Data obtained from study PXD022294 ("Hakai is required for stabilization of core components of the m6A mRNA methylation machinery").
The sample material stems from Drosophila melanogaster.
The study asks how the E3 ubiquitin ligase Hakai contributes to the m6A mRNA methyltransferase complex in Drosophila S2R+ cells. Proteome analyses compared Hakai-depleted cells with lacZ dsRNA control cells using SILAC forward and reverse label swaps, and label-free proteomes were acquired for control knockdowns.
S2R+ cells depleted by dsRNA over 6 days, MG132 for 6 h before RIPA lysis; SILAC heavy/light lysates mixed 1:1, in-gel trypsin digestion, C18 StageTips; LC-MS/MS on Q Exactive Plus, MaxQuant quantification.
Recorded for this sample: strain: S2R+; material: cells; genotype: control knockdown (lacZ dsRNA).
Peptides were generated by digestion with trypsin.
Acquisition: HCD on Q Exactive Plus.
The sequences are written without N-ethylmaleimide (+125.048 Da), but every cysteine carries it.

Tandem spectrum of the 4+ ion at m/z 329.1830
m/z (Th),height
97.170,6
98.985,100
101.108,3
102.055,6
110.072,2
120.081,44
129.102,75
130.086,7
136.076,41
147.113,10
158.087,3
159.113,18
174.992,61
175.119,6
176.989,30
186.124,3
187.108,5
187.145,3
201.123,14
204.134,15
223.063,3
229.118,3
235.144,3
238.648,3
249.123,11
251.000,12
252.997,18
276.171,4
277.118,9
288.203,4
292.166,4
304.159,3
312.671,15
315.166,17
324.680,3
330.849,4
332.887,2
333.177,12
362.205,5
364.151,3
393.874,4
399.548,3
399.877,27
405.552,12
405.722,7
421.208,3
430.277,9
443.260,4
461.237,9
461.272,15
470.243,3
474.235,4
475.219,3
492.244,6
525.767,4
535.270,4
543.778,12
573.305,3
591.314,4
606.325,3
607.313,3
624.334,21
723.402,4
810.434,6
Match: VKFESVYKEGK
Conf.: 99%
Also possible: none
Mods: none
Chemical formula: C61H96N14O18
Intensity explained: 50%
Bonds covered: 10 of 10
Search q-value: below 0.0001
Source protein: 60S ribosomal protein L27 (RpL27, Q9VBN5)
Taxon: Drosophila melanogaster
Annotation: y1-H2O (129.102), immonium F (120.081), immonium Y (136.076), y5 (624.334), y3-H2O (315.166), y5++ (312.671), y4 (461.272), y2 (204.134), y9++ (543.778), y3 (333.177), y10+++ (405.552), y1 (147.113), y8-H2O++ (461.237), y1-NH3 (130.086), y7++ (405.722), immonium E (102.055), internal KFES (492.244), y7 (810.434), y6++ (362.205), y2-NH3 (187.108), b5 (591.314), y6 (723.402), y4-H2O (443.260), prec-H2O++++ (324.680), y8++ (470.243), internal FES (364.151), immonium K (101.108), y5-H2O (606.325), y5-NH3 (607.313), b5-H2O (573.305), y2-H2O (186.124), y5-NH3++ (304.159), y3-H2O++ (158.087), internal YKE (421.208)